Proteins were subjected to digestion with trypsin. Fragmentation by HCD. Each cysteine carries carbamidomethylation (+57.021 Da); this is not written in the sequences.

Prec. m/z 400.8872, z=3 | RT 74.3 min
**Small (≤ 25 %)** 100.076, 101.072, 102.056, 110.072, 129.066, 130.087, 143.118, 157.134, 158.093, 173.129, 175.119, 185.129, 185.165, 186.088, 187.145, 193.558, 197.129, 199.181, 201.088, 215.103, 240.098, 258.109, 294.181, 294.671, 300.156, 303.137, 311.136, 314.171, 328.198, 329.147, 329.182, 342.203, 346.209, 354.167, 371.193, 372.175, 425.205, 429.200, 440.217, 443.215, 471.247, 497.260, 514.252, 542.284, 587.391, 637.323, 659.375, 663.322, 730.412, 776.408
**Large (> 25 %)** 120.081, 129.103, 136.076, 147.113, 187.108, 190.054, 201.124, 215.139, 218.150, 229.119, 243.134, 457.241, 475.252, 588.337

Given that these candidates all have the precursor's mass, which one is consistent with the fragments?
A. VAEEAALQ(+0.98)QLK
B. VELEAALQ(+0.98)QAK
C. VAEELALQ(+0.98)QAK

Choice B, VELEAALQ(+0.98)QAK.

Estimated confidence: firm
Interpreted peaks:
- 475.252: y(4)
- 588.337: y(5)
- 229.119: b(2)
- 457.241: y(4)-H2O
- 129.103: y(1)-H2O
- 147.113: y(1)
- 201.124: a(2)
- 218.150: y(2)
- 314.171: internal LEA
- 329.182: y(3)-NH3
- 102.056: E immonium
- 130.087: y(1)-NH3
- 329.147: internal Q(+0.98)QA
- 342.203: b(3)
- 346.209: y(3)
- 328.198: y(3)-H2O
- 101.072: Q immonium
- 371.193: internal LQ(+0.98)Q
- 542.284: b(5)
- 471.247: b(4)
- 659.375: y(6)
- 443.215: internal ELEA
- 294.671: y(5)²⁺
- 372.175: internal ELE
- 354.167: internal ELE-H2O
- 730.412: y(7)